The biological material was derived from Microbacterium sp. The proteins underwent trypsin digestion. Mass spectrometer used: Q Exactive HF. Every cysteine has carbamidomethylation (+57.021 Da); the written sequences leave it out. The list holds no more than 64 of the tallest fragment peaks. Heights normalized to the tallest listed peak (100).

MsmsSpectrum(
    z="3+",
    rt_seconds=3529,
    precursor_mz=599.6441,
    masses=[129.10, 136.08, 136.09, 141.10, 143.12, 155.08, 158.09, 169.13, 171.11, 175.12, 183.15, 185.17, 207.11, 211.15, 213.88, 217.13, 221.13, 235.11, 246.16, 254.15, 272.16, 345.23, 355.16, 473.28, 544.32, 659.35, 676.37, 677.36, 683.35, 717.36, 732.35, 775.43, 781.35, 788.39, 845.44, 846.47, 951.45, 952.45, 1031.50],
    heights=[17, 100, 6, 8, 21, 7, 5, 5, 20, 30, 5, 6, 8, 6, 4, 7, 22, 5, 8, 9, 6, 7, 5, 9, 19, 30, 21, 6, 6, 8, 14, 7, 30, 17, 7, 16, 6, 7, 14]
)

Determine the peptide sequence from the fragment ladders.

From precursor m/z 599.6441 and charge 3+, the neutral mass comes to 1795.910 Da.

Stepping through the y ions from the C-terminus, beginning from water plus a proton (19.018):
y1 175.12: +156.10 = R
y2 246.16: +71.04 = A
y3 345.23: +99.07 = V
y4 473.28: +128.05 = Q
y5 544.32: +71.04 = A
y6 659.35: +115.03 = D
y7 788.39: +129.04 = E
y8 951.45: +163.06 = Y
Difference between MH+ and the last y ion: 845.47 = a stretch of undetermined residues

b series (read from the N-terminus; start 1.007, a proton):
b? 676.37: +675.36 = a stretch of undetermined residues
b? 775.43: +99.06 = V
b? 846.47: +71.04 = A

So far the sequence reads [675.36 Da]VAYEDAQVAR, with masses in place of the unread parts.

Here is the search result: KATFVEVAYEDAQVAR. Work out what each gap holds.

675.36 = KATFVE (calculated 675.359)
Peptide mass: 1795.910 Da (calculated).

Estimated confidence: 99%
Fragment assignments:
136.08 → Imm-Y
143.12 → internal-VA-CO
158.09 → y1-NH3
171.11 → internal-VA
175.12 → y1
246.16 → y2
345.23 → y3
473.28 → y4
544.32 → y5
659.35 → y6
676.37 → b6
775.43 → b7
788.39 → y7
846.47 → b8
951.45 → y8
952.45 → y8 13C